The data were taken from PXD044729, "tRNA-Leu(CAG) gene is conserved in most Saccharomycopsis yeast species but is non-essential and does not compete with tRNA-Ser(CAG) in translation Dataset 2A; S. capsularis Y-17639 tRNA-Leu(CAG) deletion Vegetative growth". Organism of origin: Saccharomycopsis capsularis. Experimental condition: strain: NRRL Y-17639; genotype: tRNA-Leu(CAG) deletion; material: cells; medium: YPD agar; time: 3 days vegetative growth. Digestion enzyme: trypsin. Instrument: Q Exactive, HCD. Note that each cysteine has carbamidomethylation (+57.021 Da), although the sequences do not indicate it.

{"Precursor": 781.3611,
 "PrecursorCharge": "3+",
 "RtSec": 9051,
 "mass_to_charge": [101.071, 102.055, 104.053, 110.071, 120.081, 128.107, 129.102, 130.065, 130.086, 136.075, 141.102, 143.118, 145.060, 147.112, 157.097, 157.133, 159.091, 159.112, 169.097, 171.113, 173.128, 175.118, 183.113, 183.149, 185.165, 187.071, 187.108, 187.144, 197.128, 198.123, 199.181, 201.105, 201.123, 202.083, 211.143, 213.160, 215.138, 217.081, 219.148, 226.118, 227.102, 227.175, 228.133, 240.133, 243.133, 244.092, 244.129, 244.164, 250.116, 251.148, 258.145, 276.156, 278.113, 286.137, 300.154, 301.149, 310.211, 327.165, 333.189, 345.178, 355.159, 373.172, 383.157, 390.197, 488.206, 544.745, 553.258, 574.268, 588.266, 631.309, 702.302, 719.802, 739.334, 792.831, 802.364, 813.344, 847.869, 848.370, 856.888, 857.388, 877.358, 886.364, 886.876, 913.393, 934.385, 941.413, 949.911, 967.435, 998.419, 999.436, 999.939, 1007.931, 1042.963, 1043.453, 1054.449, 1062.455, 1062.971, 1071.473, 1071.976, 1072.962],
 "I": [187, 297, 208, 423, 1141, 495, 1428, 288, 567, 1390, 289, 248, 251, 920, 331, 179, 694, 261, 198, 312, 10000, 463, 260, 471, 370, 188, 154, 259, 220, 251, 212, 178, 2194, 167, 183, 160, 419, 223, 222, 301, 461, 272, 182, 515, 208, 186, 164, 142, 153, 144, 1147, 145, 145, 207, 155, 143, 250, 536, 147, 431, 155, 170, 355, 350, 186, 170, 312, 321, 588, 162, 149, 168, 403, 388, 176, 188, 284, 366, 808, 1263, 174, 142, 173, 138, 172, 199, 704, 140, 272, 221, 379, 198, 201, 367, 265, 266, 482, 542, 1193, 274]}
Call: SLGSVGEPIAPEIWEWYNEK plus a potassium ion in place of a proton (+37.956 Da), site not determined - probable
Protein: Acetyl-coenzyme A synthetase (DASC09_062050, A0AAV5QWG8)
Observed mass: 2341.061 Da
Assignments: y1 = 147.112, y2 = 276.156, y3 = 390.197, y4 = 553.258, y5 = 739.334, y7 = 1054.449, y15(2+) = 949.911, y16(2+) = 999.436, y17(2+) = 1042.963, y18(2+) = 1071.473, b2 = 201.123, b3 = 258.145, b4 = 345.178, y1-H2O = 129.102, y1-NH3 = 130.086, y2-NH3(2+) = 130.065, y3-NH3 = 373.172, y15-NH3(2+) = 941.413, y18-H2O(2+) = 1062.455, y18-NH3(2+) = 1062.971, b2-H2O = 183.113, b3-H2O = 240.133, b4-H2O = 327.165, a2 = 173.128, internal AP-CO = 141.102, internal LG-CO = 143.118, internal GS = 145.060, internal VG = 157.097, internal SV-CO = 159.112, internal AP = 169.097, internal LG = 171.113, internal PI-CO = 183.149, internal SV = 187.108, internal PI = 211.143, internal EI-CO = 215.138, internal GSV-H2O = 226.118, internal PE = 227.102, internal EI = 243.133, internal NE = 244.092, internal GSV = 244.129, internal YN-CO = 250.116, internal YN = 278.113, internal GSVG = 301.149, immonium E = 102.055, immonium Y = 136.075, immonium W = 159.091, y16(2+) isotope = 999.939, y18(2+) isotope = 1071.976